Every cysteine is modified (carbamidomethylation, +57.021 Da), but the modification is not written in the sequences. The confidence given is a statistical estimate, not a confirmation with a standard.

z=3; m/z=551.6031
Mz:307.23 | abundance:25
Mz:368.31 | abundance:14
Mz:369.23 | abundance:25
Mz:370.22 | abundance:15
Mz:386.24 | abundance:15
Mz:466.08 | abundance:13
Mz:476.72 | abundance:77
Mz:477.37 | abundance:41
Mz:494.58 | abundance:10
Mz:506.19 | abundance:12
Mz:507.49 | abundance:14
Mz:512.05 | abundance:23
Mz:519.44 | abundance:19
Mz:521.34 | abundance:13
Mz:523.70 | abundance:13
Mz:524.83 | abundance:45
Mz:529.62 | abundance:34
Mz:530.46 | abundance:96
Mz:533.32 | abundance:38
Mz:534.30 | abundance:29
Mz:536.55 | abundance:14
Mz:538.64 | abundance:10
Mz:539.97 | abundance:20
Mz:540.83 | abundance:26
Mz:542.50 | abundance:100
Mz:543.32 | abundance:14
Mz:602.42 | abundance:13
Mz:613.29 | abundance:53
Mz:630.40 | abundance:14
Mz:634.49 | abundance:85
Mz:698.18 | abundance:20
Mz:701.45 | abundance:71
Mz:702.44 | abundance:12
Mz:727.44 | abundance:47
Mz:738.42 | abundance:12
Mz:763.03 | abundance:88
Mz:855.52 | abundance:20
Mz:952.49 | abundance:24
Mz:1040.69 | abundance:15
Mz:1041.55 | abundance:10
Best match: KAGEPFAPGANPM[+15.9949]HGR [secure, 99%]
Modifications: oxidation on M13 | Elemental formula: C71H109N23O21S | Cleavages seen: 7 of 15 | Species: Staphylococcus aureus
Annotated peaks:
Mz:307.23 | abundance:25 | id:?
Mz:368.31 | abundance:14 | id:b4-18
Mz:369.23 | abundance:25 | id:y3
Mz:370.22 | abundance:15 | id:?
Mz:386.24 | abundance:15 | id:b4
Mz:466.08 | abundance:13 | id:?
Mz:476.72 | abundance:77 | id:y9(2+)
Mz:477.37 | abundance:41 | id:?
Mz:494.58 | abundance:10 | id:?
Mz:506.19 | abundance:12 | id:?
Mz:507.49 | abundance:14 | id:?
Mz:512.05 | abundance:23 | id:b11-18(2+) or y10(2+)
Mz:519.44 | abundance:19 | id:?
Mz:521.34 | abundance:13 | id:?
Mz:523.70 | abundance:13 | id:?
Mz:524.83 | abundance:45 | id:?
Mz:529.62 | abundance:34 | id:?
Mz:530.46 | abundance:96 | id:?
Mz:533.32 | abundance:38 | id:?
Mz:534.30 | abundance:29 | id:?
Mz:536.55 | abundance:14 | id:?
Mz:538.64 | abundance:10 | id:?
Mz:539.97 | abundance:20 | id:?
Mz:540.83 | abundance:26 | id:?
Mz:542.50 | abundance:100 | id:?
Mz:543.32 | abundance:14 | id:?
Mz:602.42 | abundance:13 | id:a6
Mz:613.29 | abundance:53 | id:y5
Mz:630.40 | abundance:14 | id:b6
Mz:634.49 | abundance:85 | id:y12(2+)
Mz:698.18 | abundance:20 | id:?
Mz:701.45 | abundance:71 | id:b7
Mz:702.44 | abundance:12 | id:b7 isotope
Mz:727.44 | abundance:47 | id:y6
Mz:738.42 | abundance:12 | id:?
Mz:763.03 | abundance:88 | id:y15(2+)
Mz:855.52 | abundance:20 | id:b9 or y8
Mz:952.49 | abundance:24 | id:y9
Mz:1040.69 | abundance:15 | id:b11
Mz:1041.55 | abundance:10 | id:b11 isotope

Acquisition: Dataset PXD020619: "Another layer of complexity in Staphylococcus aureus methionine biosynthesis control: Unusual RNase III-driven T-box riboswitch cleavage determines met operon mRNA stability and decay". Species sampled: Staphylococcus aureus subsp. aureus str. Newman. Conditions of this sample: strain: Newman; material: cells; medium: chemically defined medium without methionine; treatment: methionine addition after methionine deprivation; dose: 10 mM methionine; time: 60 min after methionine addition; method: Orbitrap Elite, label-free. Protein digestion was performed with trypsin. Which fragmentation method? CID. Low-resolution MS/MS; allow 0.5 m/z on fragment masses.